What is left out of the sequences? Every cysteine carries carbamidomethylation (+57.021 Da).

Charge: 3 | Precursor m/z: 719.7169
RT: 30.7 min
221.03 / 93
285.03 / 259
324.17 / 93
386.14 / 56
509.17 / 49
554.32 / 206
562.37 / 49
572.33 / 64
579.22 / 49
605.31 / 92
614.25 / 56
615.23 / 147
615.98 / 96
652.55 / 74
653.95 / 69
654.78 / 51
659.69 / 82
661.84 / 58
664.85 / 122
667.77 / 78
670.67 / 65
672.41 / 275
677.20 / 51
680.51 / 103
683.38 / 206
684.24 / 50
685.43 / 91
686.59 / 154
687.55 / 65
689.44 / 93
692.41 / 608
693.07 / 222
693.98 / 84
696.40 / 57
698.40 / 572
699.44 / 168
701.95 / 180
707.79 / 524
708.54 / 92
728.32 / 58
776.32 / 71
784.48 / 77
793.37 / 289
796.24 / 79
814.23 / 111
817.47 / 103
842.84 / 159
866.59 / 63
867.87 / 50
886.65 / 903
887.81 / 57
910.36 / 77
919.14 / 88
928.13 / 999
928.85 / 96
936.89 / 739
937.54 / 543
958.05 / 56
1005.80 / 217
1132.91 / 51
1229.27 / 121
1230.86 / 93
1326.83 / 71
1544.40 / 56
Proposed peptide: M[Oxidation]HTSVLENPDSISQTILKK [99%]
Mods: oxidation on M1
Formula: C92H157N25O32S
Theoretical neutral mass: 2156.1147 Da
Mass error: +6.6 ppm
Bond coverage: 10 of 18
Species: Trichococcus patagoniensis
Ions assigned: 928.13 = b8 or y17-H2O^2+, 886.65 = y16^2+, 936.89 = y17^2+, 793.37 = y14^2+, 672.41 = y12^2+, 285.03 = b2, 1005.80 = b18^2+ or y18^2+, 842.84 = y15^2+, 615.23 = y11^2+, 814.23 = b7, 817.47 = y7, 605.31 = b11-H2O^2+, 685.43 = b6, 796.24 = b7-H2O, 910.36 = b8-H2O, 784.48 = y14-H2O^2+, 572.33 = b5, 661.84 = b12-H2O^2+, 614.25 = b11^2+, 386.14 = b3, 509.17 = y9^2+

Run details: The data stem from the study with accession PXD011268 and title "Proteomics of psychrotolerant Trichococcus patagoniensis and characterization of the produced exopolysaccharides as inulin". The sample derives from Trichococcus patagoniensis. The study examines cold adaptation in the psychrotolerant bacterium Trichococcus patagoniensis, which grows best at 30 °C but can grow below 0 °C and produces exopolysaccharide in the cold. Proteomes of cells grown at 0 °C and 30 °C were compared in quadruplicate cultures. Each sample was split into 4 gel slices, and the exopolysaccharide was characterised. Experimental condition: strain: DSM 18806T; material: cells; treatment: growth at 30 °C; extract: French press lysate, in-gel tryptic digest; fraction: gel slice c. The peptides come from proteins digested with trypsin. Setup: LTQ Orbitrap, CID. Fragment m/z values are accurate only to about 0.5.